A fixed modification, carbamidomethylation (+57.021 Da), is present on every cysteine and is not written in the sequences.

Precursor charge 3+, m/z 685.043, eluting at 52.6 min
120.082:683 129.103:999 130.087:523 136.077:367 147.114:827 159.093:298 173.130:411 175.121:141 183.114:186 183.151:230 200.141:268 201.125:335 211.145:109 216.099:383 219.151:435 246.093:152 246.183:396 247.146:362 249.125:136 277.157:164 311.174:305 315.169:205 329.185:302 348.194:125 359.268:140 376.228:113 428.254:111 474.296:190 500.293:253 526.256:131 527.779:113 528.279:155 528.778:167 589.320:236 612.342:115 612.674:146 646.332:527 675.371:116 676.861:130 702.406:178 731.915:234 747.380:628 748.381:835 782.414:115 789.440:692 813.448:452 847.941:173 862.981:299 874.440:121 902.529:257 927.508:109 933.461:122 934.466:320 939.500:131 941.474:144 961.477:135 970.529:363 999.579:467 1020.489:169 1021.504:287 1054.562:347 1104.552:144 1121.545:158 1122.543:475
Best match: LSQVYIAEKPLSIDDIVK, carrying a sodium ion in place of a proton (+21.982 Da) at an undetermined site
Match confidence: strong, 90%
Peaks accounted for: 129.103 [y1-H2O], 130.087 [y1-NH3], 136.077 [Imm-Y], 147.114 [y1], 173.130 [a2], 183.114 [b2-H2O], 183.151 [internal PL-CO], 201.125 [b2], 211.145 [internal PL], 216.099 [internal SQ], 246.183 [y2], 277.157 [internal YI], 311.174 [b3-H2O], 315.169 [internal SQV], 329.185 [b3], 348.194 [internal YIA], 359.268 [y3], 376.228 [internal VYI], 428.254 [b4], 474.296 [y4], 500.293 [y9 2+], 527.779 [b9 2+], 589.320 [y5], 675.371 [y12 2+], 702.406 [y6], 731.915 [y13 2+], 789.440 [y7], 813.448 [y14 2+], 847.941 [b15 2+], 862.981 [y15 2+], 902.529 [y8], 970.529 [y17 2+], 999.579 [y9], 1054.562 [b9]

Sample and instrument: Protease for the digest: trypsin. Setup: Orbitrap Exploris 480, HCD.